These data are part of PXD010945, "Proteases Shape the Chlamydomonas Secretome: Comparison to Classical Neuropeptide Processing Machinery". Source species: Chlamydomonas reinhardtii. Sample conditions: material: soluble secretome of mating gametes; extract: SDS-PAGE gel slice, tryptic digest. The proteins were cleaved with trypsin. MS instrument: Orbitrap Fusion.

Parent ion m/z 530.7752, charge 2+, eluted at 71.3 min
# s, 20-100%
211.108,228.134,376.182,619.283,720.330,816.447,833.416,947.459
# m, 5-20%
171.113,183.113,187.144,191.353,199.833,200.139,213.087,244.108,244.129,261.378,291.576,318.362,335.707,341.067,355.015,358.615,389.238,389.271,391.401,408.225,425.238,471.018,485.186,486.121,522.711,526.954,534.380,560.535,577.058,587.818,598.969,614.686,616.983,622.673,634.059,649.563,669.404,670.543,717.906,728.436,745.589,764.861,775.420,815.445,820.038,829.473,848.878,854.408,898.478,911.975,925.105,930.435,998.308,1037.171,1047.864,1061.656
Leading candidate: LNLTGWNDK, very strong
PTMs: none | Elemental formula: C47H73N13O15 | Explained intensity: 39% | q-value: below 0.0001 | Order not shown by the fragments: G5-W6, N7-K9
Peak annotations: 720.330 y6, 228.134 b2, 619.283 y5, 833.416 y7, 947.459 y8, 376.182 y3, 211.108 b2-NH3, 425.238 b4-NH3, 244.129 y2-H2O, 200.139 a2, 930.435 y8-NH3